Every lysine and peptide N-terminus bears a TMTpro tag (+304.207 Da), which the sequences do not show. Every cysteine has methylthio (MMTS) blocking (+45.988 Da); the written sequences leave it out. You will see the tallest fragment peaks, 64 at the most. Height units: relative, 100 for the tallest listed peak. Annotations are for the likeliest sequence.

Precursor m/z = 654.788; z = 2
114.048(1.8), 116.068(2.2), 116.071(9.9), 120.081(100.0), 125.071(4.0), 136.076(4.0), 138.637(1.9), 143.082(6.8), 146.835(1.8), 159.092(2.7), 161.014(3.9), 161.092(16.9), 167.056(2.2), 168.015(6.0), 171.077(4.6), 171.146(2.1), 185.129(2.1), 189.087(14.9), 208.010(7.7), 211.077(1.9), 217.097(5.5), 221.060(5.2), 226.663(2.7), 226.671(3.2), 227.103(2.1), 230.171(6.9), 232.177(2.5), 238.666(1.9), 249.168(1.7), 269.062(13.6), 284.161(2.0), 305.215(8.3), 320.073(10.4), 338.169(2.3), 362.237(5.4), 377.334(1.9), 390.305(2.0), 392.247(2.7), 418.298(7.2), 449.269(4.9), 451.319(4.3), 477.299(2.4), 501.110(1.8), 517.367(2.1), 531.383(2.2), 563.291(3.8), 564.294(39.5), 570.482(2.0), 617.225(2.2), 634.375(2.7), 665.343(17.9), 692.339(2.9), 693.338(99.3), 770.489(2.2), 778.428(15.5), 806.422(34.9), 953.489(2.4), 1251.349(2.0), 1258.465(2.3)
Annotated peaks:
120.08  immonium F
161.09  int(ST-CO)
168.02  y1+
171.08  int(ST-H2O)
189.09  int(ST)
269.06  y2+
305.22  intact tag
362.24  b1+
449.27  b2+
564.29  b3+
665.34  a4+
693.34  b4+
778.43  a5+
806.42  b5+
953.49  b6+
Ranking:
1) GSDELFSTC	99%
Bonds covered: 8 of 8; Source protein: Polypyrimidine tract-binding protein 1 (PTBP1, P26599); Protein positions: 15-23; Termini: one end was not made by the enzyme

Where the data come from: The sample comes from Homo sapiens. Conditions of this sample: strain: LNCaP; material: nuclear lysate. Proteins were digested with trypsin. Spectra were acquired by HCD fragmentation; the instrument was Orbitrap Exploris 480.